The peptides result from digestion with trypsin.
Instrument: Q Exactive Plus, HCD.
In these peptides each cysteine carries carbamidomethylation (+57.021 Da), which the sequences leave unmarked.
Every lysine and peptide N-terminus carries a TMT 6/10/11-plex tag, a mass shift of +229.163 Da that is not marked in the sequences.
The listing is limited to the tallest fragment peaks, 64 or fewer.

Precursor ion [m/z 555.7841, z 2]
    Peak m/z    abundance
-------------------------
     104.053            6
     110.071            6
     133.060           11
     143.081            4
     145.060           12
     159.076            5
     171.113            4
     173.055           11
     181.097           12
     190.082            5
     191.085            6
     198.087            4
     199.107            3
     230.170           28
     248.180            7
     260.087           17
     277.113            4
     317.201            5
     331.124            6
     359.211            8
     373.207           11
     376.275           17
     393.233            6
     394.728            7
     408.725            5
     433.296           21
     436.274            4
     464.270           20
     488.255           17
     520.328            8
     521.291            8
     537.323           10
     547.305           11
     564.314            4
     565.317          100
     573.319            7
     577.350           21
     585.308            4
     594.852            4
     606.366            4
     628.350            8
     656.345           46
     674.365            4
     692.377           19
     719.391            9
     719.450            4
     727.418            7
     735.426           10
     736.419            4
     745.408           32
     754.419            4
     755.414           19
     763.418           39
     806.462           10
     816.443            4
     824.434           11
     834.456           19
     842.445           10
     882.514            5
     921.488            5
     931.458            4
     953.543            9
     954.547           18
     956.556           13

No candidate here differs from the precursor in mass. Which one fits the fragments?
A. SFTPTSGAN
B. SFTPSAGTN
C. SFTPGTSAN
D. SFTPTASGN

Pick D, SFTPTASGN. Count of matched b and y ions: 5 for A, 4 for B, 5 for C and 9 for D.

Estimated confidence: 99%
Identified fragments: y1 at 133.060 | y2-NH3 at 173.055 | y2 at 190.082 | tag ion at 230.170 | y3-NH3 at 260.087 | y3 at 277.113 | b1 at 317.201 | y4-NH3 at 331.124 | a2 at 436.274 | b2 at 464.270 | a3 at 537.323 | b3-H2O at 547.305 | b3 at 565.317 | a5 at 735.426 | b5-H2O at 745.408 | b5 at 763.418 | a6 at 806.462 | b6-H2O at 816.443 | b6 at 834.456 | b7 at 921.488